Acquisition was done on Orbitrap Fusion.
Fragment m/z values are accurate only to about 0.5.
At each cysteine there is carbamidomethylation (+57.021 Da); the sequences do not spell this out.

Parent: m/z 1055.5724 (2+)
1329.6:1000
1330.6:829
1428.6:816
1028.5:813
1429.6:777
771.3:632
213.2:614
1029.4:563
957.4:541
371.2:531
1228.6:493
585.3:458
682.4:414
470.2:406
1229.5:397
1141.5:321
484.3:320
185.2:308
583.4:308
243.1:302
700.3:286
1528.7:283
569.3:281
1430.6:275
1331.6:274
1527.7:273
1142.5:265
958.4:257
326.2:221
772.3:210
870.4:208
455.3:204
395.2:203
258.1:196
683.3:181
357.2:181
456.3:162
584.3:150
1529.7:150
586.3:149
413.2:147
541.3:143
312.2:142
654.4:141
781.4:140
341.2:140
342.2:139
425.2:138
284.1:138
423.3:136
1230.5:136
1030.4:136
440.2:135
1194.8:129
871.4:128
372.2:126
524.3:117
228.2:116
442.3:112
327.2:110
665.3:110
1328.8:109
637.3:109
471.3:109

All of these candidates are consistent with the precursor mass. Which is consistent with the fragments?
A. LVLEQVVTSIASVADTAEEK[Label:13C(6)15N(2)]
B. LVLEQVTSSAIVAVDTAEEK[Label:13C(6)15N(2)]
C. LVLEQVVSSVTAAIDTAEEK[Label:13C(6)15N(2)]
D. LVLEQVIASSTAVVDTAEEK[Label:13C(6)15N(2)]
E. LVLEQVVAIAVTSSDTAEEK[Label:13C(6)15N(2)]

The answer is LVLEQVVTSIASVADTAEEK[Label:13C(6)15N(2)], option A. Counting the matched b and y ions gives 21 for A, 17 for B, 15 for C, 13 for D and 15 for E.

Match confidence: 0.99
Identified fragments:
284.1,y2+
413.2,y3+
484.3,y4+
585.3,y5+
700.3,y6+
771.3,y7+
870.4,y8+
957.4,y9+
1028.5,y10+
1141.5,y11+
1228.6,y12+
1329.6,y13+
1428.6,y14+
1527.7,y15+
213.2,b2+
326.2,b3+
455.3,b4+
583.4,b5+
682.4,b6+
781.4,b7+
395.2,y3-H2O+
665.3,b6-NH3+
185.2,a2+
654.4,a6+
584.3,b5+ 13C
586.3,y5+ 13C
683.3,b6+ 13C
772.3,y7+ 13C
871.4,y8+ 13C
958.4,y9+ 13C
1029.4,y10+ 13C
1142.5,y11+ 13C
1229.5,y12+ 13C
1330.6,y13+ 13C
1429.6,y14+ 13C
1528.7,y15+ 13C